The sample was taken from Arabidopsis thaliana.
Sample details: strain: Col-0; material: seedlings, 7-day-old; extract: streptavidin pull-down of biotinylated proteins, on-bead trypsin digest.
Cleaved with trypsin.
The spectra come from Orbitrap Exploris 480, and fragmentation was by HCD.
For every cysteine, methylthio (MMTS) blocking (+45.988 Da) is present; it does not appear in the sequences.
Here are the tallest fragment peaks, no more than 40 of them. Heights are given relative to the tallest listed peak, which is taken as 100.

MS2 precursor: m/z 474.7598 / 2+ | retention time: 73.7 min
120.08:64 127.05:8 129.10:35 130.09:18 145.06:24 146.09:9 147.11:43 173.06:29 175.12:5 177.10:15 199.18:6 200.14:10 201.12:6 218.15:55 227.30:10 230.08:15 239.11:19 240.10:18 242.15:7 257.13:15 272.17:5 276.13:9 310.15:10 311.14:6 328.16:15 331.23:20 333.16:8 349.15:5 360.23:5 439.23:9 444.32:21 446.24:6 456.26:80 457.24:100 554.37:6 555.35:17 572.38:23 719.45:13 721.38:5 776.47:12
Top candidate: DGGFQLLAK (prob. 0.99)
Elemental formula: C43H69N11O13 | Precursor error: -2.7 ppm | Share of listed intensity explained: 56% | Cleavages seen: 7 of 8 | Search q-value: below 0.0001
Explained peaks: 120.08 (imm F); 129.10 (y1-H2O); 130.09 (y1-NH3); 145.06 (a2); 147.11 (y1); 173.06 (b2); 200.14 (y2-H2O); 201.12 (y2-NH3); 218.15 (y2); 230.08 (b3); 242.15 (QL internal); 276.13 (FQ internal); 331.23 (y3); 333.16 (GFQ internal); 360.23 (y6²⁺); 444.32 (y4); 446.24 (GFQL internal); 555.35 (y5-NH3); 572.38 (y5); 719.45 (y6); 776.47 (y7)